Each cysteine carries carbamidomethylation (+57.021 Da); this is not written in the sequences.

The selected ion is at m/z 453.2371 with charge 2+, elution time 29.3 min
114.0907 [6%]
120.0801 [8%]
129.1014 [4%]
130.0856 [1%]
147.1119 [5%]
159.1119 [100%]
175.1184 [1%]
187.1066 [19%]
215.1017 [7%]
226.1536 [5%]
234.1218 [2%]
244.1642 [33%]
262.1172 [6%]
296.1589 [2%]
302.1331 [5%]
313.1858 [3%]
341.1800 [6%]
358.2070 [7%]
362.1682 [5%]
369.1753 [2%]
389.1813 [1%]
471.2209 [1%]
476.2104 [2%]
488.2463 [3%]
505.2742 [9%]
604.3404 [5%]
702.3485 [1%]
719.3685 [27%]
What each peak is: 147.11 -> y1 +K, 244.16 -> y2 +P, 358.21 -> y3 +N, 505.27 -> y4 +F, 604.34 -> y5 +V, 719.37 -> y6 +D, 187.11 -> b2 +SV, 302.13 -> b3 +D, 129.10 -> y1-H2O, 130.09 -> y1-NH3, 226.15 -> y2-H2O, 341.18 -> y3-NH3, 488.25 -> y4-NH3, 702.35 -> y6-NH3, 159.11 -> a2, 215.10 -> int. VD, 234.12 -> int. FN-CO, 262.12 -> int. FN, 362.17 -> int. DVF, 476.21 -> int. DVFN, 120.08 -> F immonium
Rank 1: SVDVFNPK - 0.99
Modifications: none | Elemental formula: C41H64N10O13 | Calculated mass: 904.4654 Da | Precursor mass error: -6.4 ppm | Specificity: one end was not made by the enzyme

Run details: For digestion, trypsin was used. Setup: Orbitrap Exploris 480, HCD.